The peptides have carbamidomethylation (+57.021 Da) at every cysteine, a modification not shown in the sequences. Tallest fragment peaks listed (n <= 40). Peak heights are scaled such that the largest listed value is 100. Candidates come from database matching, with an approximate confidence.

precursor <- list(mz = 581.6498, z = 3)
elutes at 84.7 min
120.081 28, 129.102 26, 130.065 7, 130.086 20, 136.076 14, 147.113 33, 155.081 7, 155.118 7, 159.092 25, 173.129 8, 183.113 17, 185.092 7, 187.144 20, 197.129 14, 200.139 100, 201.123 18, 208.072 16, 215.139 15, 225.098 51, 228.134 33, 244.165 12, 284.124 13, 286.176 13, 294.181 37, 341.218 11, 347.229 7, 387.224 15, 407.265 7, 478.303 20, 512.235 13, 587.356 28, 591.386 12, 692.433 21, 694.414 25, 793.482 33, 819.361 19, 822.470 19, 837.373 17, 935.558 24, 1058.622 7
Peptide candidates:
1) SHPGELDTLTTIAIFK: 99%
Elemental formula: C79H127N19O25; Monoisotopic mass: 1741.9251 Da; Mass error: +1.4 ppm; Backbone bonds with an ion: 9 of 15; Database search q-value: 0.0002; Observed mass: 1741.928 Da; Order not shown by the fragments: S1-H2, P3-T8
Fragment ions: y1 = 147.113; y2 = 294.181; y3 = 407.265; y4 = 478.303; y5 = 591.386; y6 = 692.433; y7 = 793.482; b2 = 225.098; b8 = 837.373; y1-H2O = 129.102; y1-NH3 = 130.086; b8-H2O = 819.361; int. PGE = 284.124; int. TIA = 286.176; int. TTIA = 387.224; int. PGELD = 512.235; immonium F = 120.081

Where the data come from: Cleaved with trypsin. Which instrument? Q Exactive.